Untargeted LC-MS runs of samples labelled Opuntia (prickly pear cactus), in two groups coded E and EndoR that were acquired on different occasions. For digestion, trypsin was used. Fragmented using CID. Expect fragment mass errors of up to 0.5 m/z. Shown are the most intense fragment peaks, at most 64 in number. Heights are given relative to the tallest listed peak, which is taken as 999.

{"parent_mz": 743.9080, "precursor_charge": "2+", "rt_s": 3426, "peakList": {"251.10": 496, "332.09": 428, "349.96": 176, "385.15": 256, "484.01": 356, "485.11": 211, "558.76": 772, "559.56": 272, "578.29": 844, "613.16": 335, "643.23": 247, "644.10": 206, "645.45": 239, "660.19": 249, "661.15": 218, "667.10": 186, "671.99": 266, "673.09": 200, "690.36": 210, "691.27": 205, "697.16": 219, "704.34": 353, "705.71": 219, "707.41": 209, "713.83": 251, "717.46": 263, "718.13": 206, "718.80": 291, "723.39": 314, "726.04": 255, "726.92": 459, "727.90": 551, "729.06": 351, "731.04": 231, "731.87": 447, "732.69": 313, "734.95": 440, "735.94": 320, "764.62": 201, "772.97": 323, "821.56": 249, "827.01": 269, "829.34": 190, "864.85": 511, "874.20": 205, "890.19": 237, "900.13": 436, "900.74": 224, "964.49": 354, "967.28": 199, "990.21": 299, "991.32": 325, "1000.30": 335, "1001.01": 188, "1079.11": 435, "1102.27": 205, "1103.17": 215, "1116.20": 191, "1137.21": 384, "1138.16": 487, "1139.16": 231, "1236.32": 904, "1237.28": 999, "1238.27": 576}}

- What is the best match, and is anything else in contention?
  1) HIVFYVDEVPIR: very strong, 99%

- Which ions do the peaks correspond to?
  {"b2": 251.10, "b3": 349.96, "y3": 385.15, "y4": 484.01, "y5": 613.16, "b5": 660.19, "y6": 727.90, "p-H2O 2+": 734.95, "y7": 827.01, "b7": 874.20, "y8": 990.21, "b9": 1102.27, "y9": 1137.21, "y10": 1236.32}

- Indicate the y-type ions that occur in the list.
  y3, y4, y5, y6, y7, y8, y9 and y10.